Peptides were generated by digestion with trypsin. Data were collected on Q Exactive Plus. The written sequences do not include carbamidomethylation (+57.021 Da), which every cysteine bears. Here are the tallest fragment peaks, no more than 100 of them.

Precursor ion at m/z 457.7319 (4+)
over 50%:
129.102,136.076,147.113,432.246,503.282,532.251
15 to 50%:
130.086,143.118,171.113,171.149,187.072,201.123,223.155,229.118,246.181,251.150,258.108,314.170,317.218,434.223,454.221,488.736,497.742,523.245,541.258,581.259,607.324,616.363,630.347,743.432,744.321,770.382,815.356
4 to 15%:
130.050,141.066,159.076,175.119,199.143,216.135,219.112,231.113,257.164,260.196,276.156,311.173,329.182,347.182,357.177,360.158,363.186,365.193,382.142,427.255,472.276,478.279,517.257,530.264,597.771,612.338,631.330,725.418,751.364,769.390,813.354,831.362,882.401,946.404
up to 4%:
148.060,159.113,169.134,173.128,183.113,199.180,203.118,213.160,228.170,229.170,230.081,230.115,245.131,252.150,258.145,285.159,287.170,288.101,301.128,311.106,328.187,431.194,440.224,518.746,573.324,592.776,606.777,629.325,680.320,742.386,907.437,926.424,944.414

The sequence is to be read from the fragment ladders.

With m/z 457.7319 and charge 4+, the precursor has a neutral mass of 1826.898 Da.

The y ions, taken from the C-terminus, build up from water plus a proton (19.018):
y1 147.113: +128.095 = K
y2 246.181: +99.068 = V
y3 317.218: +71.037 = A
y4 432.246: +115.028 = D
y5 503.282: +71.036 = A
y6 616.363: +113.081 = L/I
Last y ion to whole peptide (MH+): 1211.54 = unidentified residues

For the b series, read from the N-terminus and start from a proton (1.007):
b2 251.150: +250.143 = possibly H + L/I
b3 365.193: +114.043 = N
b4 478.279: +113.086 = L/I
b5 607.324: +129.045 = E
b6 770.382: +163.058 = Y
b7 907.437: +137.055 = H

Given the precursor mass, the b ion at 907.437 and the y ion at 616.363 break bonds that are 305.11 apart: unidentified residues

These singly charged ions give only part of the sequence: [250.143 Da]NLEYH[305.11 Da]LADAVK. Each L may be isoleucine.

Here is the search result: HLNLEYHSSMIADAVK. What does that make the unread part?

250.143: HL, 250.143 by calculation
305.11: SSM, 305.105 by calculation
Whole peptide: calculated 1826.899 Da, measured 1826.898.

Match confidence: firm, 99%
Explained peaks:
147.11,y_1 +K
246.18,y_2 +V
317.22,y_3 +A
159.11,y_3^2
432.25,y_4 +D
503.28,y_5 +A
616.36,y_6 +I
251.15,b_2 +HL
365.19,b_3 +N
478.28,b_4 +L
607.32,b_5 +E
770.38,b_6 +Y
907.44,b_7 +H
454.22,b_7^2
497.74,b_8^2 +S
541.26,b_9^2 +S
606.78,b_10^2 +M
129.10,y_1-H2O
130.09,y_1-NH3
228.17,y_2-H2O
347.18,b_3-H2O
488.74,b_8-H2O^2
532.25,b_9-H2O^2
597.77,b_10-H2O^2
223.16,a_2
742.39,a_6
143.12,int. AV-CO
159.08,int. AD-CO
171.11,int. AV
187.07,int. AD
245.13,int. MI
258.11,int. ADA
301.13,int. YH
357.18,int. NLE
431.19,int. MIAD
136.08,Y immonium